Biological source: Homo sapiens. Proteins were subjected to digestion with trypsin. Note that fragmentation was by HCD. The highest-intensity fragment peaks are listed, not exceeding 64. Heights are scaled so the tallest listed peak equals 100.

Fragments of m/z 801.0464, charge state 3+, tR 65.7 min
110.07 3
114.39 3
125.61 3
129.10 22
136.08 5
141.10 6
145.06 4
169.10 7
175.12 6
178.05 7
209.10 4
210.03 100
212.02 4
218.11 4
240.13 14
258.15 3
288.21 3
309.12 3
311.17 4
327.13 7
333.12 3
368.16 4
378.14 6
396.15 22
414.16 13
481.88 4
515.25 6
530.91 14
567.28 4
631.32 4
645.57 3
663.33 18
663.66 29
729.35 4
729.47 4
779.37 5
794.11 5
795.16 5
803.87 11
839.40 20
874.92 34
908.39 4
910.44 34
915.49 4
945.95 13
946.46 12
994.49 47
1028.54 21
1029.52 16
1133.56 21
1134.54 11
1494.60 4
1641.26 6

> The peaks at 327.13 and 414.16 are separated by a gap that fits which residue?
Delta = 87.03; match: serine (S) (residue mass 87.03).

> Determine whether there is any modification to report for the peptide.
Yes. Present: cyclisation to pyroglutamate on the N-terminus.

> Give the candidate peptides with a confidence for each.
[-17.0265]-QGTGSPAAAATDEKPKETYPNER
Probability: 0.99

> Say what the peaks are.
175.12 y1+; 515.25 y4+; 779.37 y6+; 1133.56 y9+; 567.28 y9++; 631.32 y10++; 803.87 y13++; 839.40 y14++; 874.92 y15++; 910.44 y16++; 945.95 y17++; 994.49 y18++; 327.13 b4+; 414.16 b5+; 309.12 b4-H2O+; 396.15 b5-H2O+; 141.10 int. PA-CO; 145.06 int. GS; 169.10 int. PA; 240.13 int. PAA; 258.15 int. EK; 311.17 int. PAAA; 136.08 immonium Y